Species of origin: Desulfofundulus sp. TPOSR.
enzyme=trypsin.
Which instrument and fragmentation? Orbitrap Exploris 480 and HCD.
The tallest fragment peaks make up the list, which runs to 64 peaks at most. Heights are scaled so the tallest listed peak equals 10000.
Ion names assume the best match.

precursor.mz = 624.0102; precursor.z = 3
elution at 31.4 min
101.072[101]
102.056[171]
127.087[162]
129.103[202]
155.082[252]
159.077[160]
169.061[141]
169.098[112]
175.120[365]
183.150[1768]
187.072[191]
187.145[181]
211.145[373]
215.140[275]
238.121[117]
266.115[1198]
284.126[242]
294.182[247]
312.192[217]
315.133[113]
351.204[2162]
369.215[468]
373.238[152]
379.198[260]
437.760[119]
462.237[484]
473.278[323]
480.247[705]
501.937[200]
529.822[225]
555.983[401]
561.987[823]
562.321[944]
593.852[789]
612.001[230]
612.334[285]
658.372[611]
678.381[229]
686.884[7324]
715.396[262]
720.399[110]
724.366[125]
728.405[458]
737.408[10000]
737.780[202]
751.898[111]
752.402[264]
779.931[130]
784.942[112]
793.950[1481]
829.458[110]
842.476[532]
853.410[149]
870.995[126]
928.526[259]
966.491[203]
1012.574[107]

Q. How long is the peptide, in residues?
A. Residue count: 17.

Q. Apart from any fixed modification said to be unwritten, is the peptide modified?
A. None.

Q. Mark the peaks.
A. 175.120 y1 +R; 373.238 y6++; 437.760 y7++ +E; 473.278 y8++ +A; 529.822 y9++ +I; 593.852 y10++ +Q; 658.372 y11++ +E; 686.884 y12++ +G; 737.408 y13++ +T; 793.950 y14++ +I; 842.476 y15++ +P; 561.987 y15+++; 870.995 y16++ +G; 187.072 b2 +EG; 284.126 b3 +P; 928.526 y8-NH3; 728.405 y13-H2O++; 784.942 y14-H2O++; 169.061 b2-H2O; 266.115 b3-H2O; 379.198 b4-H2O; 480.247 b5-H2O; 102.056 a1; 159.077 a2; 127.087 int(GP-CO); 155.082 int(GP); 183.150 int(PI-CO); 187.145 int(IT-CO); 211.145 int(PI); 215.140 int(IT); 294.182 int(PIT-H2O); 312.192 int(PIT); 315.133 int(GEQ); 369.215 int(GPIT); 101.072 imm. Q; 562.321 y15+++ iso1

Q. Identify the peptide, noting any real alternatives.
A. {"EGPITGEQIAERLSLTR": "99%"}